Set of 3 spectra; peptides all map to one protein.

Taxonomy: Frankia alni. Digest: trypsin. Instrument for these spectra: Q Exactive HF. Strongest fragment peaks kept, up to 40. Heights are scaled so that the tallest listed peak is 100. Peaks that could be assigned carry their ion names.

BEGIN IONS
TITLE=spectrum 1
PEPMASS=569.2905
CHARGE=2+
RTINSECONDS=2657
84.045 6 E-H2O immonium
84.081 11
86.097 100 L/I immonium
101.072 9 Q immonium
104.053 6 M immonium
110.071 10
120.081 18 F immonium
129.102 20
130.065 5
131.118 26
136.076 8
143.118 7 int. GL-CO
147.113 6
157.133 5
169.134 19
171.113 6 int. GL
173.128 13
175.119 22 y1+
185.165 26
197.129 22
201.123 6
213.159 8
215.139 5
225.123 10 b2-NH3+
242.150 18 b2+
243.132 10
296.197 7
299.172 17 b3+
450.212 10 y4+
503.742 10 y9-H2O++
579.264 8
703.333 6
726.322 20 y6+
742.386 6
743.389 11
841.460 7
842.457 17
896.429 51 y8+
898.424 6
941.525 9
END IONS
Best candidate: LQGLFEGSMR - 99%

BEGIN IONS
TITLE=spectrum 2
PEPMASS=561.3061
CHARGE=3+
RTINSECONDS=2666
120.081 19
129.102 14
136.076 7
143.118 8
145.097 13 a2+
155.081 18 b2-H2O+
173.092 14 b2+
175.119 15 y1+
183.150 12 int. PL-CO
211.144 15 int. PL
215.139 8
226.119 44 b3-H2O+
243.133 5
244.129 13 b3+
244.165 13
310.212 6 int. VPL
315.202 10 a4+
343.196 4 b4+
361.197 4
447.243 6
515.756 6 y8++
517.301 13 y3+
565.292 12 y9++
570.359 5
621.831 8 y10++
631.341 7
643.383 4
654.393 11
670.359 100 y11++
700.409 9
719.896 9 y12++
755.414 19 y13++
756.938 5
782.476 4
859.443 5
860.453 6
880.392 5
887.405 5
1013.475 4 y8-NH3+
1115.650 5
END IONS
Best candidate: ATAVPLVTEAPDWRR - 99%

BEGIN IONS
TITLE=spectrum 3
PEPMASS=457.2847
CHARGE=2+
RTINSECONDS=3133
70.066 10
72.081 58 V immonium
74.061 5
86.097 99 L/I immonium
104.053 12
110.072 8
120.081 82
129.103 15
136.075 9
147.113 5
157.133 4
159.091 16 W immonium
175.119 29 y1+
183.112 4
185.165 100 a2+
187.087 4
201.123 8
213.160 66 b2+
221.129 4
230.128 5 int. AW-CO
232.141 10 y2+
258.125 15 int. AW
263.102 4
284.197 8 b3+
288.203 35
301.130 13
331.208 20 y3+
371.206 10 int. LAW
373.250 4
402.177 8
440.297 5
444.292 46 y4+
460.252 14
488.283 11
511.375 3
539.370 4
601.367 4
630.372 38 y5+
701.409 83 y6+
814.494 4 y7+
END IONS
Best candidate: VLAWIVGR - 99%

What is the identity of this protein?
Phosphoenolpyruvate carboxykinase [GTP] (pckG, Q0RCJ7).

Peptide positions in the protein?
LQGLFEGSMR (113-122), ATAVPLVTEAPDWRR (422-436), VLAWIVGR (521-528).

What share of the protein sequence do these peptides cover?
5% (33 of 607 residues).